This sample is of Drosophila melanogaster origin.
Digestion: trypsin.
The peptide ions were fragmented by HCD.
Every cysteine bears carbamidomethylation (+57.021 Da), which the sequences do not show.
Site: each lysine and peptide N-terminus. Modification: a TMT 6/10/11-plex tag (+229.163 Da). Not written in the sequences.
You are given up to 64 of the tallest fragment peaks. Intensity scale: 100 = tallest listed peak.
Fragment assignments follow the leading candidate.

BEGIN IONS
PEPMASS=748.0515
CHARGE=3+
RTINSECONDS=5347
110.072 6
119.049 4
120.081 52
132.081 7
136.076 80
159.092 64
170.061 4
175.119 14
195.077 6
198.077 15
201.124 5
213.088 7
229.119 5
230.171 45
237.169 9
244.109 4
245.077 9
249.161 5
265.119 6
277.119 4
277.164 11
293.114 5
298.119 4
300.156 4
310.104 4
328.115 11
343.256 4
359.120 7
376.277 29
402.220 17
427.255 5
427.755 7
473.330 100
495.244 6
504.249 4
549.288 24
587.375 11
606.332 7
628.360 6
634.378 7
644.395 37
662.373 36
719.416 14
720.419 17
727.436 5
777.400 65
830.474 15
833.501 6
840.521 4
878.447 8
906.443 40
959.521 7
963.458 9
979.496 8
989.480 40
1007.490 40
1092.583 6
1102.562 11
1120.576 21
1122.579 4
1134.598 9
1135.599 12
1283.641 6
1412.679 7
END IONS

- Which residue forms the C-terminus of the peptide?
  Lysine [K].

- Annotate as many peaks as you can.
  y1 376.28
y2 473.33
y2++ 237.17
y3 587.38
y4 644.40
y5 830.47
y6 959.52
y7 1122.58
b2 402.22
b3 549.29
b4 662.37
b5 777.40
b6 906.44
b7 1007.49
b8 1120.58
b9 1283.64
b10 1412.68
b7-H2O 989.48
b8-H2O 1102.56
a4 634.38
a6 878.45
a7 979.50
a8 1092.58
int(LD-CO) 201.12
int(LD) 229.12
int(WG) 244.11
int(DE) 245.08
int(YE-CO) 265.12
int(YE) 293.11
imm. F 120.08
imm. Y 136.08
imm. W 159.09
intact tag 230.17

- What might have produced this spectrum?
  {"GDFLDETLYEWGNPK": 0.99}

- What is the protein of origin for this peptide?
  FI23710p1 (mus101-RA, A0A0C5KMR8), residues 1304 to 1318 (other genes whose proteins hold it: 1).

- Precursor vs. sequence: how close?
  Calculated m/z 748.0526 implies an error of -1.5 ppm.

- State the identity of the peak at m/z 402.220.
  The signal at m/z 402.220 corresponds to b2, namely the first 2 residues (GD), charge 1+.